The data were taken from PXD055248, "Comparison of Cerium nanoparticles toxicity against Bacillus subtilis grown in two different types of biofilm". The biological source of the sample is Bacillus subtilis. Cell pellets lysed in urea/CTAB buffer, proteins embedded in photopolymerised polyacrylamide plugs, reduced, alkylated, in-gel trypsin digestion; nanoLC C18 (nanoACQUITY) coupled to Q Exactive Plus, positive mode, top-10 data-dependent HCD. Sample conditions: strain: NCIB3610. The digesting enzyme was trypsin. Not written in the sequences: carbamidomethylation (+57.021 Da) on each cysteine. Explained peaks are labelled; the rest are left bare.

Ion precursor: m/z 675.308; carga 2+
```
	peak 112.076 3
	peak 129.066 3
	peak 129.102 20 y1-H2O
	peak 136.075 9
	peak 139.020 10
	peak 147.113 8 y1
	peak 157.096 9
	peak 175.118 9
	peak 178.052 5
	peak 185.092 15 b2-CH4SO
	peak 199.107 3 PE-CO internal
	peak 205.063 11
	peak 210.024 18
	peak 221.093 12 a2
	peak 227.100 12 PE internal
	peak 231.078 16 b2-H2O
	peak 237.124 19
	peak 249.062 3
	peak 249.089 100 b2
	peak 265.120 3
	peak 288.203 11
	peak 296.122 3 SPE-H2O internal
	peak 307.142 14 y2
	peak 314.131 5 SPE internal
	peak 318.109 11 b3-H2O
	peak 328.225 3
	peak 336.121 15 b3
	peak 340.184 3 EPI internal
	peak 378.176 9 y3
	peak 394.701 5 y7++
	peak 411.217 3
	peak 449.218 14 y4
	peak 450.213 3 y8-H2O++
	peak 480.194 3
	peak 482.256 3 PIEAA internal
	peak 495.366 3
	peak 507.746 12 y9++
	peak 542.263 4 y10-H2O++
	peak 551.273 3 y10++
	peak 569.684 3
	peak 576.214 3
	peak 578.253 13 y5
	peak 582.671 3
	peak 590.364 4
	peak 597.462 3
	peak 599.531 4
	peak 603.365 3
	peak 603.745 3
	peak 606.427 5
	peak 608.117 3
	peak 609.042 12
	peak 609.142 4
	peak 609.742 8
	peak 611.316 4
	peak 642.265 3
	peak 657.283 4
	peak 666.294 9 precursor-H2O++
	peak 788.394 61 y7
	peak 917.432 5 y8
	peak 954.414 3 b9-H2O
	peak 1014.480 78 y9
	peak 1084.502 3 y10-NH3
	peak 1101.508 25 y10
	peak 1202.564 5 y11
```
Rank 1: M[Oxidation]TSPEPIEAACK [firm, 99%]
PTMs: oxidation on M1
Chemical formula: C55H92N14O21S2
Calculated monoisotopic mass: 1348.6003 Da
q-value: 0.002
Protein: Oligopeptidase PepF (pepF, O31605)
Taxon: Bacillus subtilis
Stretches of unproven order: P6-I7